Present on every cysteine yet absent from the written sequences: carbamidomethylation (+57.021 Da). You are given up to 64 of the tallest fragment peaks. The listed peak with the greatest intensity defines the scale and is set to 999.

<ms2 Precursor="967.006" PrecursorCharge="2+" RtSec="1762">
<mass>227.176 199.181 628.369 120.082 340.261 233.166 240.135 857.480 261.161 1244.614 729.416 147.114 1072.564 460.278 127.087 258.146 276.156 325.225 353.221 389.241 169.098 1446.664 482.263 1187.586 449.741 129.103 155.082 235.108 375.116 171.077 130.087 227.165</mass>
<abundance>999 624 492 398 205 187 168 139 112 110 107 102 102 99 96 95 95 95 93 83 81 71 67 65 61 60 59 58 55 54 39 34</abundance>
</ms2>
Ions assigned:
y1 147.114
y2 276.156
y3 389.241
y4 460.278
y6 628.369
y7 729.416
y9 857.480
y11 1072.564
y12 1187.586
y13 1244.614
y15 1446.664
b2 227.176
b3 340.261
y1-H2O 129.103
y1-NH3 130.087
y2-H2O 258.146
a2 199.181
internal PA 169.098
internal LF-CO 233.166
internal FS 235.108
internal PAA 240.135
internal LF 261.161
internal PAAI 353.221
internal SDGN[+0.9840] 375.116
internal PAAIE 482.263
imm. F 120.082
Leading candidate: LLLFSDGN[+0.9840]SQGATPAAIEK (prob. 95%)
Monoisotopic mass: 1931.9840 Da
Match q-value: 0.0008
Protein match: Collagen alpha-1(VI) chain (COL6A1, P12109)
Location: 939-957
Organism: Homo sapiens
Precursor neutral mass: 1931.997 Da
Residues the ladder does not order: S5-D6, S9-Q10, G11-A12, P14-A15

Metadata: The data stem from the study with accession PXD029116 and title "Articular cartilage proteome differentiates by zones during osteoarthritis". This one is from Homo sapiens. The sample: material: articular cartilage; extract: superficial zone. The digestion used trypsin. The experiment used Q Exactive as its mass spectrometer.